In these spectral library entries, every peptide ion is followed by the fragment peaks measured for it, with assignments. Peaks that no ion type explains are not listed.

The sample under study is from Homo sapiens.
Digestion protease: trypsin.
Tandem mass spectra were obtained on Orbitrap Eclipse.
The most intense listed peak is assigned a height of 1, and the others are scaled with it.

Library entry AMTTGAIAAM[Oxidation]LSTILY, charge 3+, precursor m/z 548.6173
* 175.090: 0.21 a(2)
* 182.081: 1.00 y(1)
* 203.085: 0.16 b(2)
* 261.127: 0.03 internal M[Oxidation]L
* 290.117: 0.05 internal AAM[Oxidation]
* 295.165: 0.33 y(2)
* 304.132: 0.08 b(3)
* 387.169: 0.07 b(4)-H2O
* 403.201: 0.04 internal IAAM[Oxidation]
* 415.255: 0.04 internal LSTI
* 515.228: 0.09 b(6)-H2O
* 533.239: 0.14 b(6)
* 628.311: 0.05 b(7)-H2O
* 646.322: 0.14 b(7)
* 699.349: 0.06 b(8)-H2O
* 717.359: 0.08 b(8)
* 770.386: 0.06 b(9)-H2O
* 788.397: 0.06 b(9)
* 917.420: 0.11 b(10)-H2O
* 935.432: 0.12 b(10)
* 1030.503: 0.03 b(11)-H2O
* 1048.515: 0.15 b(11)
* 1117.535: 0.04 b(12)-H2O
* 1218.585: 0.16 b(13)-H2O
* 1236.594: 0.04 b(13)
* 1331.667: 0.03 b(14)-H2O
P(correct): 99%

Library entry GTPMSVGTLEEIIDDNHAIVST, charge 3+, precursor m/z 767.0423
* 159.076: 0.09 b(2)
* 159.113: 0.09 internal SV-CO
* 187.108: 0.30 internal SV
* 189.087: 0.51 y(2)-H2O
* 201.106: 0.10 internal PM-CO
* 207.098: 1.00 y(2)
* 229.101: 0.13 internal PM
* 238.119: 0.08 b(3)-H2O
* 288.155: 0.11 y(3)-H2O
* 298.122: 0.08 internal PMS-H2O
* 306.166: 0.38 y(3)
* 316.133: 0.14 internal PMS
* 387.170: 0.07 b(4)
* 415.201: 0.07 internal PMSV
* 474.202: 0.09 b(5)
* 555.260: 0.27 b(6)-H2O
* 573.270: 0.19 b(6)
* 940.938: 0.14 b(18) 2+
* 971.443: 0.22 y(9)
* 988.475: 0.19 b(19)-H2O 2+
* 988.976: 0.29 b(19)-NH3 2+
* 997.480: 0.35 b(19) 2+
* 997.982: 0.52 b(19) 2+ isotope
* 1038.009: 0.14 b(20)-H2O 2+
* 1038.510: 0.22 b(20)-NH3 2+
* 1047.015: 0.29 b(20) 2+
* 1047.516: 0.41 b(20) 2+ isotope
* 1071.025: 0.08 y(20) 2+
* 1071.526: 0.11 y(20) 2+ isotope
* 1082.026: 0.08 b(21)-NH3 2+
* 1084.523: 0.19 y(10)
* 1090.530: 0.07 b(21) 2+
* 1102.508: 0.11 b(11)
* 1215.592: 0.08 b(12)
P(correct): 99%